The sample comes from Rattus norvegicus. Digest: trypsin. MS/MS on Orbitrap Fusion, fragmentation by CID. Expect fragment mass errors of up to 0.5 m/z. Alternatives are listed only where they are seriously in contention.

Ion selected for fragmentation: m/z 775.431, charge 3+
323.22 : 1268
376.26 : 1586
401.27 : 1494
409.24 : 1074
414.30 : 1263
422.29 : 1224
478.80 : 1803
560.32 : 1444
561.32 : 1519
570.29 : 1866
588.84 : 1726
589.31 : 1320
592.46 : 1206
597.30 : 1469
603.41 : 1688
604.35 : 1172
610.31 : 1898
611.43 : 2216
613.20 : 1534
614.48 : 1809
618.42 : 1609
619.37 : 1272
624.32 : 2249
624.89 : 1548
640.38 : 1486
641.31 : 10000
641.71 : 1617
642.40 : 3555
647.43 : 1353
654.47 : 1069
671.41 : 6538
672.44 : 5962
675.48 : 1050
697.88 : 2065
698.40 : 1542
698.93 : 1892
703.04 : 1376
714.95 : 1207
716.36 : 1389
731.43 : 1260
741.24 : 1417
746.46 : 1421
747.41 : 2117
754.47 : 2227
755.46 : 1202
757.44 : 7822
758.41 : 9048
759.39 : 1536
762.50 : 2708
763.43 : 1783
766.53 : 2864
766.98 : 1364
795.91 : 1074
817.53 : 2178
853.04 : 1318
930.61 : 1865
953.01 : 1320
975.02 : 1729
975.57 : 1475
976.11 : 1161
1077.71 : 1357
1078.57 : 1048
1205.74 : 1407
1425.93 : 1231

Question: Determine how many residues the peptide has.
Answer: Residues: 19.

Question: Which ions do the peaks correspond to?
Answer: 376.26 = b1; 409.24 = y7(2+); 478.80 = b7(2+); 560.32 = b8(2+); 588.84 = b9(2+); 592.46 = a3; 603.41 = y5 or y11(2+); 624.32 = b10(2+); 697.88 = b11(2+); 716.36 = y6; 754.47 = b12(2+); 762.50 = b5; 817.53 = y7 or y15(2+); 930.61 = y8; 975.02 = y18(2+); 1077.71 = y9; 1078.57 = y9 iso1; 1205.74 = y11; 1425.93 = y13

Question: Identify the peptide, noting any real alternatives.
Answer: [+304.2054]-APFAAHGYGAFLTLSILDR
ID confidence: very strong

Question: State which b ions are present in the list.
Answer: b1, b5, b7, b8, b9, b10, b11 and b12.

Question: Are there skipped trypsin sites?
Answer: Zero missed sites.

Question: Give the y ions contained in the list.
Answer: y6, y7, y8, y9, y11, y13 and y18.